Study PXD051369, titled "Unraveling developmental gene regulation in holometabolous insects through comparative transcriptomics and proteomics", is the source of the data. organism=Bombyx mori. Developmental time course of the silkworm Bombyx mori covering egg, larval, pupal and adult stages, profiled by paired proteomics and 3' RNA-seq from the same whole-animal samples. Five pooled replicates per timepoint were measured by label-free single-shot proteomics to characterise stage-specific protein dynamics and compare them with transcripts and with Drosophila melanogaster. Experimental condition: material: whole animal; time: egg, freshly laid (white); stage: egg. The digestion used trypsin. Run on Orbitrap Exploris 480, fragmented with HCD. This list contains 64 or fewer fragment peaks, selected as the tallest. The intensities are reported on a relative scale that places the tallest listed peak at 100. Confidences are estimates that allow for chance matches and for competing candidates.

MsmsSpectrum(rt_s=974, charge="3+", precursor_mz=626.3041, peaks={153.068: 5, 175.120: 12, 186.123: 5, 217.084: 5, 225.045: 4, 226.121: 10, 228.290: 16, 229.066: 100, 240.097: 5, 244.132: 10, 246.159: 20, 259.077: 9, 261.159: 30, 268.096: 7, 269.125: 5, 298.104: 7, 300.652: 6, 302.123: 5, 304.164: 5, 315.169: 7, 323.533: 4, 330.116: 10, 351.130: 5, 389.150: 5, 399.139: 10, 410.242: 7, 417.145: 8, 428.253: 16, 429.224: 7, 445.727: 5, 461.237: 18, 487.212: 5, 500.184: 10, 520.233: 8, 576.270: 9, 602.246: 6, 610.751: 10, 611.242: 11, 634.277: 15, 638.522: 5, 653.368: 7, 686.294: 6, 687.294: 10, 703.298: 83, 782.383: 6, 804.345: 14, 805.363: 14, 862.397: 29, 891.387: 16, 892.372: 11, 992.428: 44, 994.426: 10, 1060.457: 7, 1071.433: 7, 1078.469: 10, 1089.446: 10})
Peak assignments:
y2 +NK	261.16
y4 +AE	461.24
y5 +D	576.27
y7 +TQ	805.36
y8 +G	862.40
y10 +SE	1078.47
b2 +K[Carbamidomethyl]E	315.17
b3 +I	428.25
y2-NH3	244.13
y6-NH3	687.29
y9-H2O(2+)	487.21
y10-H2O	1060.46
b3-H2O	410.24
b5-H2O	653.37
Best match: K[Carbamidomethyl]EIKDQSEGTQDAENK
Conf.: 0.50
Runners-up: [Carbamidomethyl]-KEIKDQSEGTQDAENK, 0.40
The doubt is over which residue is modified.
Taxon: Bombyx mori; Measured neutral mass: 1875.890 Da